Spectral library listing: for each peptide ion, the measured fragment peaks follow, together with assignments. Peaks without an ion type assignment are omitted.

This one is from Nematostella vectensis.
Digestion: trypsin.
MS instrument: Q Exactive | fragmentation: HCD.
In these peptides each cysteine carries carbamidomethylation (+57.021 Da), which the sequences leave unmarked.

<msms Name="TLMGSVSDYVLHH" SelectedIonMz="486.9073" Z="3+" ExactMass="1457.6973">
<mz_array>104.053 110.072 136.076 156.077 187.144 215.139 258.090 275.125 276.101 293.136 350.218 406.219 435.710 505.290 668.348 783.376 870.410 1113.529</mz_array>
<intensity_array>12 19 18 20 100 32 10 16 10 9 4 9 3 7 7 6 18 4</intensity_array>
<ann>"Imm-M" "Imm-H" "Imm-Y" "y1" "a2" "b2" "MGS-H2O internal" "y2-H2O" "MGS internal" "y2" "VLH internal" "y3" "y7++" "y4" "y5" "y6" "y7" "y10"</ann>
</msms>
How sure: 0.99

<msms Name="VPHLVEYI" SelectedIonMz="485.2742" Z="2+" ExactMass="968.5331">
<mz_array>70.066 72.081 84.045 86.097 102.055 110.072 132.102 136.076 169.133 197.128 223.155 235.119 251.150 295.164 316.174 334.186 348.203 350.218 419.276 447.272 479.262 546.340 576.313 647.387 675.380 739.376 838.445</mz_array>
<intensity_array>7 42 5 100 5 7 41 52 2 2 2 10 6 9 1 5 4 1 3 8 4 3 5 2 11 3 3</intensity_array>
<ann>"Imm-P" "Imm-V" "Imm-E-H2O" "Imm-L/I" "Imm-E" "Imm-H" "y1" "Imm-Y" "a2" "b2" "HL-CO internal" "PH internal" "HL internal" "y2" "b3-H2O" "b3" "PHL internal" "HLV internal" "a4" "b4" "HLVE internal" "b5" "PHLVE internal" "a6" "b6" "PHLVEY internal" "b7"</ann>
</msms>
How sure: 0.95

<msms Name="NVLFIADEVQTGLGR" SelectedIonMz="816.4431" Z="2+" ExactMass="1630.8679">
<mz_array>120.081 175.119 186.124 201.123 214.119 229.118 232.140 233.165 245.077 261.159 299.208 327.203 402.244 474.273 503.294 631.352 730.420 859.468 956.473 974.493 1045.529 1158.612 1305.680 1418.756</mz_array>
<intensity_array>43 17 84 26 100 12 15 22 14 26 12 90 13 22 15 16 13 25 11 33 84 49 44 15</intensity_array>
<ann>"Imm-F" "y1" "a2" "EV-CO internal" "b2" "EV internal" "y2" "LF-CO internal" "DE internal" "LF internal" "a3" "b3" "y4" "b4" "y5" "y6" "y7" "y8" "y9-H2O" "y9" "y10" "y11" "y12" "y13"</ann>
</msms>
How sure: 0.99

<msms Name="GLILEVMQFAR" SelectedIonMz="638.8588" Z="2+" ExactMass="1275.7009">
<mz_array>101.071 102.055 104.053 120.081 143.118 171.113 175.119 246.155 284.197 342.203 393.222 397.281 521.285 652.323 751.392 880.434 993.518 1106.600</mz_array>
<intensity_array>21 24 14 81 44 51 44 14 77 10 17 10 25 54 70 100 81 10</intensity_array>
<ann>"Imm-Q" "Imm-E" "Imm-M" "Imm-F" "a2" "b2" "y1" "y2" "b3" "LEV internal" "y3" "b4" "y4" "y5" "y6" "y7" "y8" "y9"</ann>
</msms>
How sure: 0.99